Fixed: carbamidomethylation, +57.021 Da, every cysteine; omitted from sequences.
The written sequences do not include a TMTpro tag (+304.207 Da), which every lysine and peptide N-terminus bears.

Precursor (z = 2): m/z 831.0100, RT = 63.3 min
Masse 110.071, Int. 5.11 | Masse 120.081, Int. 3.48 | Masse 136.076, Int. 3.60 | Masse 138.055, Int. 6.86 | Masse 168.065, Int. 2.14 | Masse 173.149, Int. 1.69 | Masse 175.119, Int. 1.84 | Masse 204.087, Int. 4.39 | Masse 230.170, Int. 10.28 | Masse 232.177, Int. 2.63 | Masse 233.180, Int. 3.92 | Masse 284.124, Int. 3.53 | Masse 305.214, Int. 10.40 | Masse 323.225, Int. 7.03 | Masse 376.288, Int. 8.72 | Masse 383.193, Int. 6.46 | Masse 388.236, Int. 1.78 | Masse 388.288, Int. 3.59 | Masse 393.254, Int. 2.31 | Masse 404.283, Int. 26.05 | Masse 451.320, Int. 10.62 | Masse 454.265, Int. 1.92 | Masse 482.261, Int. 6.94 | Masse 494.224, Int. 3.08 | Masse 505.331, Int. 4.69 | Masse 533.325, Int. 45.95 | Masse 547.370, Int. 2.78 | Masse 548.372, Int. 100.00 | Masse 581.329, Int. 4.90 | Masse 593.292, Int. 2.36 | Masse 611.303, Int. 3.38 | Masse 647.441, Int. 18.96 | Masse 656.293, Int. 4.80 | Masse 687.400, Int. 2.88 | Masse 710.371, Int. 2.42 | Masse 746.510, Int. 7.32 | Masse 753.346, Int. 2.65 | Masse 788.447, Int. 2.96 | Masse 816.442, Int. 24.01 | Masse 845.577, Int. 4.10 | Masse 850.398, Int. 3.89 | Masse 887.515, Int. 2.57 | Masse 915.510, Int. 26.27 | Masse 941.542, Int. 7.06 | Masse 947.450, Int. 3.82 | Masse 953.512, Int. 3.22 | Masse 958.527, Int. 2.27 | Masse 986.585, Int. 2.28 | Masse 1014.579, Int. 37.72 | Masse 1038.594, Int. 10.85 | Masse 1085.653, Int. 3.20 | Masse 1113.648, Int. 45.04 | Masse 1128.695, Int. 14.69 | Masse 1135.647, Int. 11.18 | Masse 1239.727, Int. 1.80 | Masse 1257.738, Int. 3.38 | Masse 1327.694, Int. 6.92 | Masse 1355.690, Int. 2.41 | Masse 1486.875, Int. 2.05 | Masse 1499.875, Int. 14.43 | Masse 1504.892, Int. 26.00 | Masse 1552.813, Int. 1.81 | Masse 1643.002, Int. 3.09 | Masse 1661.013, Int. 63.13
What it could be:
1. VEPGEVVVPK (prob. 0.99)
Formula: C64[13C]14H131N13[15N]4O21
Error: -0.1 ppm
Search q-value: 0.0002
Protein: Poly [ADP-ribose] polymerase 1 (Parp1, P27008)
Position in protein: 488-497
Organism: Rattus norvegicus
Observed mass: 1660.005 Da
Fragment annotation: int EPG at 284.124, cleaved tag at 305.214, a1+ at 376.288, int PGEV at 383.193, b1+ at 404.283, y1+ at 451.320, int PGEVV at 482.261, a2+ at 505.331, b2+ at 533.325, y2+ at 548.372, int PGEVVV at 581.329, y3+ at 647.441, b4+ at 687.400, y4+ at 746.510, a5+ at 788.447, b5+ at 816.442, y5+ at 845.577, a6+ at 887.515, b6+ at 915.510, a7+ at 986.585, b7+ at 1014.579, a8+ at 1085.653, b8+ at 1113.648, y8+ at 1128.695, y9-H2O+ at 1239.727, y9+ at 1257.738, precursor+ at 1661.013

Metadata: Organism(s): Rattus norvegicus. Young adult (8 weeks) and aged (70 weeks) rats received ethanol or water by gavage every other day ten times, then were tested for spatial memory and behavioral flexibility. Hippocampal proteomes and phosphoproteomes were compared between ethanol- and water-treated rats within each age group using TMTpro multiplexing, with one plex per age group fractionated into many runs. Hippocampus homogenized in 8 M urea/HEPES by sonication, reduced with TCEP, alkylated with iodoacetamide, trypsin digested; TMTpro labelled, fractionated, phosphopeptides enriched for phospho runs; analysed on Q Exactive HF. Experimental condition: material: hippocampus; time: young adult (8 weeks old at start); tmt mix: ethanol gavage and water gavage rats; fraction: 23. The protein sample was treated with trypsin for digestion. Mass spectrometer used: Q Exactive HF.